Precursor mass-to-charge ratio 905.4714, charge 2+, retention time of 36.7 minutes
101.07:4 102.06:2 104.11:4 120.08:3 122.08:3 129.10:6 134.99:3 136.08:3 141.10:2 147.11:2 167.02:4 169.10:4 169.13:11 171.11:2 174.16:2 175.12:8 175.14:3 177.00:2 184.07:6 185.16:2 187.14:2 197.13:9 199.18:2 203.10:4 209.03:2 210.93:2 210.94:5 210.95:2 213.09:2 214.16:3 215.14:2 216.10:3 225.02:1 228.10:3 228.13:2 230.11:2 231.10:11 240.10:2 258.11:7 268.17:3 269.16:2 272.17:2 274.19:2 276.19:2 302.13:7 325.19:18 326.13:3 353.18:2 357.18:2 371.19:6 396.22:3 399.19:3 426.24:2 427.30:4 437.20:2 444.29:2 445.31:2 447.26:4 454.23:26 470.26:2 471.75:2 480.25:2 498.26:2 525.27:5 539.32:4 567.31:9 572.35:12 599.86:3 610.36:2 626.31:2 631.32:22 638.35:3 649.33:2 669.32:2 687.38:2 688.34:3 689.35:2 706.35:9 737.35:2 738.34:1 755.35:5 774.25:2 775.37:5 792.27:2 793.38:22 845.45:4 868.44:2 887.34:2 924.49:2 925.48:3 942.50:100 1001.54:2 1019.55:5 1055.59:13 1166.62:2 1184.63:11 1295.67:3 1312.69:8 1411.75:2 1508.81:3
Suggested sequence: TEAPVQEIPGTDQAVVR (secure, 99%)
Modified residues: none; Formula: C77H128N22O28; Calculated mass: 1808.9268 Da; Precursor mass error: +0.8 ppm; Matched intensity: 64%; Precursor neutral mass: 1808.928 Da; Residues whose order the peaks leave open: T1-E2, G10-T11, A14-V15
Peak identities:
m/z 942.50: y9
m/z 454.23: int(PVQE)
m/z 325.19: int(PVQ)
m/z 1055.59: y10
m/z 572.35: y5
m/z 169.13: int(PV-CO)
m/z 1184.63: y11
m/z 231.10: b2
m/z 567.31: int(PVQEI)
m/z 197.13: int(PV)
m/z 175.12: y1
m/z 1312.69: y12
m/z 302.13: b3
m/z 258.11: int(QE)
m/z 371.19: a4
m/z 755.35: b7
m/z 203.10: a2
m/z 169.10: int(AP)
m/z 101.07: imm Q
m/z 845.45: y8
m/z 399.19: b4
m/z 396.22: int(APVQ)
m/z 1508.81: y14
m/z 1295.67: y12-NH3
m/z 268.17: int(APV)
m/z 925.48: y9-NH3
m/z 471.75: y9^2
m/z 498.26: b5
m/z 274.19: y2
m/z 240.10: int(QE-H2O)
m/z 868.44: b8
m/z 230.11: int(QE-CO)
m/z 1411.75: y13
m/z 924.49: y9-H2O
m/z 357.18: int(VQE)
m/z 141.10: int(AP-CO)
m/z 213.09: b2-H2O
m/z 444.29: y4
m/z 228.13: int(VQ)
m/z 480.25: b5-H2O
m/z 687.38: y6
m/z 171.11: int(AV)
m/z 470.26: a5
m/z 737.35: b7-H2O
m/z 626.31: b6
m/z 102.06: imm E
m/z 1166.62: y11-H2O

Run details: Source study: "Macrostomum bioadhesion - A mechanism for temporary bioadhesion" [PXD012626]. The sample material stems from Macrostomum lignano. The protein sample was treated with trypsin for digestion. Mass spectrometer: Q Exactive. Fragmentation method: HCD.